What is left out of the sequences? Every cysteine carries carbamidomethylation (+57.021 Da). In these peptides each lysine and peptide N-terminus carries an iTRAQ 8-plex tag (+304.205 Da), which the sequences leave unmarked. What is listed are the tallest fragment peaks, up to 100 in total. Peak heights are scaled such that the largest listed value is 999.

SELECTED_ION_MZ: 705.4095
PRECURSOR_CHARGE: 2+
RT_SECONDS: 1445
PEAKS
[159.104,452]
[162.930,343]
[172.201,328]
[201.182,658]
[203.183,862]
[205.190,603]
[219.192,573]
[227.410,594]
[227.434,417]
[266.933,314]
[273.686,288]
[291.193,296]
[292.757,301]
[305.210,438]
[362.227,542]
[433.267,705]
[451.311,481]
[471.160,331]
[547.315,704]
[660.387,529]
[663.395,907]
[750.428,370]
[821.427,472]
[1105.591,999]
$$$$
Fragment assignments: 451.31 (y(1) +K) | 663.40 (y(3) +PD) | 750.43 (y(4) +S) | 433.27 (b(1) +Q) | 547.32 (b(2) +N) | 660.39 (b(3) +I) | 305.21 (cleaved tag)
Peptide call: QNISPDK - fairly high
Mods: only the fixed ones; Formula: C47[13C]14H104N16[15N]2O19; Calculated mass: 1408.8136 Da; Mass error: -6.5 ppm; Cleavages seen: 5 of 6; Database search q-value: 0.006; Neutral mass: 1408.804 Da

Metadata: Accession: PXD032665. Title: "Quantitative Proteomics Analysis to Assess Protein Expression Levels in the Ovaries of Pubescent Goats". The origin of the sample is Capra hircus. Protease used: trypsin. Tandem mass spectra were obtained on Q Exactive HF.